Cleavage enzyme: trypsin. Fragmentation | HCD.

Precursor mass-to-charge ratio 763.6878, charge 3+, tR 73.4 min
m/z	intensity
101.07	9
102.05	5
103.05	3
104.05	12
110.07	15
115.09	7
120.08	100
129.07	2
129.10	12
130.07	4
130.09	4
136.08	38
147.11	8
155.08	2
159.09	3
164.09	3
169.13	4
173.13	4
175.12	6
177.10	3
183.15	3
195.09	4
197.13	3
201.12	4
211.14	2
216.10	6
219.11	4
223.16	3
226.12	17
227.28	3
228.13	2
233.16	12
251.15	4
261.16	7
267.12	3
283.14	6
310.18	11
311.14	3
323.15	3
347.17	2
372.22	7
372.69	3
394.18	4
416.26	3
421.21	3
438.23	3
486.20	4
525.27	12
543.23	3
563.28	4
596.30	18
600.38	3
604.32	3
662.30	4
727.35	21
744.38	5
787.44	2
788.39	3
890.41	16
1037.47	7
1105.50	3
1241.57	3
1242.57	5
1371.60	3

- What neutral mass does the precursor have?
  The neutral mass is 2288.042 Da, from (m/z − 1.00728) × 3.

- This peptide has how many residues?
  It has 19 residues.

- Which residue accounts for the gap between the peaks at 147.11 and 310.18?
  The gap is 163.07, which matches tyrosine (Y), residue mass 163.06.

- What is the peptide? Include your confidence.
  LFSTNPQMEGFFYMASQYK
Estimated confidence: 99%

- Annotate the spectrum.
  101.07 -> imm(Q), 102.05 -> imm(E), 104.05 -> imm(M), 120.08 -> imm(F), 129.10 -> y1-H2O, 130.09 -> y1-NH3, 136.08 -> imm(Y), 147.11 -> y1, 216.10 -> int TN, 226.12 -> int PQ, 233.16 -> a2, 261.16 -> b2, 283.14 -> int FY-CO, 310.18 -> y2, 311.14 -> int FY, 421.21 -> y3-NH3, 438.23 -> y3, 486.20 -> int PQME, 525.27 -> y4, 543.23 -> int PQMEG, 563.28 -> b5, 596.30 -> y5, 727.35 -> y6, 788.39 -> b7, 890.41 -> y7, 1037.47 -> y8, 1105.50 -> b10, 1241.57 -> y10, 1242.57 -> y10 isotope